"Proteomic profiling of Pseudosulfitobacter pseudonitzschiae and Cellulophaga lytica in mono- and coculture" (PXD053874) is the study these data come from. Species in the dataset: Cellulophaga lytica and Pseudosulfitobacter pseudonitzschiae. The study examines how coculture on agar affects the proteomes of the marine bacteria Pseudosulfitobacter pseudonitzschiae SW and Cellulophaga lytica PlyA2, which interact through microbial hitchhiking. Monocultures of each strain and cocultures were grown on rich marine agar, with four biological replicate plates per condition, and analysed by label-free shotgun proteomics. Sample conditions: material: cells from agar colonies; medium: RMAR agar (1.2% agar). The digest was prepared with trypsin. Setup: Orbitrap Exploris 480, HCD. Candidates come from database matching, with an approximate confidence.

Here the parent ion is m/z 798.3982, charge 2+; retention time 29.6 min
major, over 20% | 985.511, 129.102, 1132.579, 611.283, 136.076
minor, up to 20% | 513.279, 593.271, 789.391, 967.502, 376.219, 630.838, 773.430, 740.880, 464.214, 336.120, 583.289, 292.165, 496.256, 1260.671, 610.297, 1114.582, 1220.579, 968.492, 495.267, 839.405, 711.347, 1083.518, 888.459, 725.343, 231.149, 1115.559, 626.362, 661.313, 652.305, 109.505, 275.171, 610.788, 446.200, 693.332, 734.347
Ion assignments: y(2) 275.171, y(3) 376.219, y(4) 513.279, y(5) 626.362, y(6) 773.430, y(7) 888.459, y(8) 985.511, y(9) 1132.579, y(10) 1260.671, y(10)++ 630.838, y(12)++ 740.880, b(3) 336.120, b(4) 464.214, b(5) 611.283, b(9) 1083.518, b(10) 1220.579, b(10)++ 610.788, b(11)++ 661.313, b(12)++ 725.343, y(1)-H2O 129.102, y(4)-H2O 495.267, y(4)-NH3 496.256, y(8)-H2O 967.502, y(8)-NH3 968.492, y(9)-H2O 1114.582, y(9)-NH3 1115.559, b(4)-H2O 446.200, b(5)-H2O 593.271, b(11)-H2O++ 652.305, a(5) 583.289, prec-H2O++ 789.391, internal YK 292.165, internal PDFIH 610.297, internal PDFIHT 711.347, immonium Y 136.076
Candidate sequences:
* DGYKFPDFIHTQK, 99%
Explained intensity: 96%
Cleavages seen: 11 of 12
Protein's organism: Cellulophaga lytica
Precursor neutral mass: 1594.782 Da
Residues whose order the peaks leave open: G2-Y3